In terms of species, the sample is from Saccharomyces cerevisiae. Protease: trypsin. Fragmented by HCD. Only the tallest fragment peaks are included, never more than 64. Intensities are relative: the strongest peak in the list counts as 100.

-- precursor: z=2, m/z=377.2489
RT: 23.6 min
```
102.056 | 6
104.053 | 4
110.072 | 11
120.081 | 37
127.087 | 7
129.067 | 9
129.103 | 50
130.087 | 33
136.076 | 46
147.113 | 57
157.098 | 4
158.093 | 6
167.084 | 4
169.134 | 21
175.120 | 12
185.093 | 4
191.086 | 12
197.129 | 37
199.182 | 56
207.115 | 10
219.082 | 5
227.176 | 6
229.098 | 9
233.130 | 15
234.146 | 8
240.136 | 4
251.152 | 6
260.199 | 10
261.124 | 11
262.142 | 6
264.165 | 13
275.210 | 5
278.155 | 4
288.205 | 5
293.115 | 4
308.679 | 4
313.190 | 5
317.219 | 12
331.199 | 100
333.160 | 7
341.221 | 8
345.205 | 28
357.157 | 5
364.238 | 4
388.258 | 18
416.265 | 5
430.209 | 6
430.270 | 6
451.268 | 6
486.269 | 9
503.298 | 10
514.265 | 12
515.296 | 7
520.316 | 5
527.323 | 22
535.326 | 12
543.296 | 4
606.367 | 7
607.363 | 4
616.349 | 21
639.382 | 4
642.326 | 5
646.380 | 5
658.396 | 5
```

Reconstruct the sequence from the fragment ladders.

Precursor at m/z 377.2489 and 2+, hence neutral mass 752.483 Da.

y series | from C-terminus | start H2O + H+ (19.018):
y1 147.113: +128.095 = K
y2 234.146: +87.033 = S
y3 331.199: +97.053 = P
y4 430.270: +99.071 = V
y5 527.323: +97.053 = P
From the last y ion to the whole peptide (MH+): 226.17 = possibly L/I + L/I

These steps get as far as (226.17 Da)PVPSK, leaving the gaps open.

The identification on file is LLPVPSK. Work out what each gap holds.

- LL: calculated 226.168, observed 226.17
Calculated mass 752.480 Da; observed 752.483 Da.

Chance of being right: 98%
Identified fragments:
331.199: y(3)
147.113: y(1)
199.182: a(2)
129.103: y(1)-H2O
130.087: y(1)-NH3
527.323: y(5)
264.165: y(5)^2+
234.146: y(2)
227.176: b(2)
430.270: y(4)
313.190: y(3)-H2O